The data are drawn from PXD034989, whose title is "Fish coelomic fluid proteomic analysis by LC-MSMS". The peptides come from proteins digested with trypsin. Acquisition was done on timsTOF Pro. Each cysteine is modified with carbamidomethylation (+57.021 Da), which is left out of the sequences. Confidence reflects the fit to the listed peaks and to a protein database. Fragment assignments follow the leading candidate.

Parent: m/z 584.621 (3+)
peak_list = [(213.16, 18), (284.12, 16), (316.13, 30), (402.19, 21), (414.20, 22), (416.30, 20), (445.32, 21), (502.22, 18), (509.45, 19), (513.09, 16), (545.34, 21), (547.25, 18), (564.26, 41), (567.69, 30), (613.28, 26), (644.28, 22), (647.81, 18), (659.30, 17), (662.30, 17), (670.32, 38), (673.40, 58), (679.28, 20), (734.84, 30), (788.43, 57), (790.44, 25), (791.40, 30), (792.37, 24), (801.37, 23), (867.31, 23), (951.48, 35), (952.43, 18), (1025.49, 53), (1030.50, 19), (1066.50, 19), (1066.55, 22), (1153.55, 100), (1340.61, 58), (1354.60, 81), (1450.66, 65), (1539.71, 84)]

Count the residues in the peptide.
Residue count: 14.

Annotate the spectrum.
213.16: b2, 316.13: int EW, 416.30: y3, 545.34: y4, 670.32: y10++, 673.40: y5, 734.84: y11++, 788.43: y6, 801.37: b7, 951.48: y7, 1066.50: y8, 1153.55: y9, 1450.66: y11-H2O, 1539.71: y12

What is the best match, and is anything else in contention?
IVAEWSDYDQEIKR - confident